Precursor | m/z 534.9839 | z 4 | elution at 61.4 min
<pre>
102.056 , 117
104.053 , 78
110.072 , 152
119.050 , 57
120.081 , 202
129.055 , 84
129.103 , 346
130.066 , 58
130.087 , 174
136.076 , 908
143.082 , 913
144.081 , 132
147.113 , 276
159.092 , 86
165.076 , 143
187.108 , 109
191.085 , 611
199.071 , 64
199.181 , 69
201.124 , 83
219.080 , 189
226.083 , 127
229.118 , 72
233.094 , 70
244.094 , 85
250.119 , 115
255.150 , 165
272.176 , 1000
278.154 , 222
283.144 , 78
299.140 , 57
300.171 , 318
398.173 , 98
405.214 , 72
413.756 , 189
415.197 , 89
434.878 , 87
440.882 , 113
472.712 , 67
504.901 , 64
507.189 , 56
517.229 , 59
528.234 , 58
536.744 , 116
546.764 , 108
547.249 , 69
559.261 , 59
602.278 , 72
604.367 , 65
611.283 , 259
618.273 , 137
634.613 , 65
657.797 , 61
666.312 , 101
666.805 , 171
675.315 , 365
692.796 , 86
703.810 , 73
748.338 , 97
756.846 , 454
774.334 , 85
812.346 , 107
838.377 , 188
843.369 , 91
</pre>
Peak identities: 147.113 y1+ +K | 278.154 y2+ +M | 546.764 y10++ | 611.283 y11++ +E | 675.315 y12++ +Q | 756.846 y13++ +Y | 504.901 y13+++ | 838.377 y14++ +Y | 559.261 y14+++ | 219.080 b2+ +SM | 129.103 y1-H2O+ | 130.087 y1-NH3+ | 602.278 y11-H2O++ | 666.312 y12-H2O++ | 666.805 y12-NH3++ | 748.338 y13-NH3++ | 191.085 a2+ | 226.083 int EN-H2O | 244.094 int EN | 102.056 immonium E | 104.053 immonium M | 136.076 immonium Y
Best match: SMENYYQESGRAGRDDMK - 0.90
Calculated monoisotopic mass: 2135.9001 Da
Mass error: +3.0 ppm
Bond coverage: 8 of 17
Protein: ATP-dependent DNA helicase Q1 (RECQL, P46063)
Precursor neutral mass: 2135.906 Da

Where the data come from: Sample from Homo sapiens. Recorded for this sample: method: Q Exactive, LC-MS/MS. The digesting enzyme was trypsin. Precursor fragmentation: HCD.